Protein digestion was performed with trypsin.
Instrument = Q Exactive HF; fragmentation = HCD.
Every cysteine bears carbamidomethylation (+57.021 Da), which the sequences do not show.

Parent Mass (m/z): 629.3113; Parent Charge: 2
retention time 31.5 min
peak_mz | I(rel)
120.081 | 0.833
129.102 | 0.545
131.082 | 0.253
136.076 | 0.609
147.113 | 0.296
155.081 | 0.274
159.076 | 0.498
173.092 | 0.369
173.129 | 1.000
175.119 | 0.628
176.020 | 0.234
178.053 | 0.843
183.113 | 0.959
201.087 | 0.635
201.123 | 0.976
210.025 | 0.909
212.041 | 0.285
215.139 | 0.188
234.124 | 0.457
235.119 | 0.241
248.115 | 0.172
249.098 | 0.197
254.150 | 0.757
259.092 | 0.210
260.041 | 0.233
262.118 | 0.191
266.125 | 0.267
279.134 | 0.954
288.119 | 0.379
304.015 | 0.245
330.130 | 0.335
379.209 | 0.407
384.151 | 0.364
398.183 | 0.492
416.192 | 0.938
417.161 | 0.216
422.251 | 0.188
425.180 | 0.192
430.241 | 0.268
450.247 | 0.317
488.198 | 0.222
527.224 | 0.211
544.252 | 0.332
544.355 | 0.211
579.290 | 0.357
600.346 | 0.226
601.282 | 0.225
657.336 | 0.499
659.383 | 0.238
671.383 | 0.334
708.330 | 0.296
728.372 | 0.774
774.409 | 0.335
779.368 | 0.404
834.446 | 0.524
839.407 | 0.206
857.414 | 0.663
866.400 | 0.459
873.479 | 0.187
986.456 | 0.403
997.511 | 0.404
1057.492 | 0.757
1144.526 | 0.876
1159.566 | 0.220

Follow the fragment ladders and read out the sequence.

Precursor record: m/z 629.3113 | charge 2+ | neutral mass 1256.608 Da.

Take water plus a proton (19.018) as the start and read the y series from the C-terminus:
y2 279.134: +260.116 = perhaps L/I + M(+15.99), or P + Y (order unknown)
y3 416.192: +137.058 = H
y4 544.252: +128.060 = Q
y5 657.336: +113.084 = L/I
y6 728.372: +71.036 = A
y7 857.414: +129.042 = E
y8 986.456: +129.042 = E
y9 1057.492: +71.036 = A
y10 1144.526: +87.034 = S
Gap between the last y ion and the whole peptide (MH+): 113.09 = L/I

With a proton (1.007) as the starting point, the b ladder from the N-terminus reads:
b2 201.123: +200.116 = perhaps L/I + S, or T + V (order unknown)
b ion 601.282: +400.159 = an unassigned stretch

Result: LSAEEALQH[gap 260.116], incomplete where a mass is shown. Leu and Ile weigh the same, so both are written L.

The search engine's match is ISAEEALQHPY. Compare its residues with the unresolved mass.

PY weighs 260.116, for the gap of 260.116.
The whole peptide comes to 1256.604 Da, against 1256.608 measured.

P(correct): 0.99
Fragment assignments: 279.134 is y2+, 416.192 is y3+, 544.252 is y4+, 657.336 is y5+, 728.372 is y6+, 857.414 is y7+, 986.456 is y8+, 1057.492 is y9+, 1144.526 is y10+, 201.123 is b2+, 601.282 is b6+, 398.183 is y3-H2O+, 527.224 is y4-NH3+, 839.407 is y7-H2O+, 183.113 is b2-H2O+, 254.150 is b3-H2O+, 173.129 is a2+, 131.082 is internal-SA-CO, 159.076 is internal-SA, 173.092 is internal-AE-CO, 201.087 is internal-AE, 235.119 is internal-HP, 259.092 is internal-EE, 266.125 is internal-QH, 288.119 is internal-SAE, 330.130 is internal-AEE, 379.209 is internal-LQH, 417.161 is internal-SAEE, 450.247 is internal-ALQH, 136.076 is Y immonium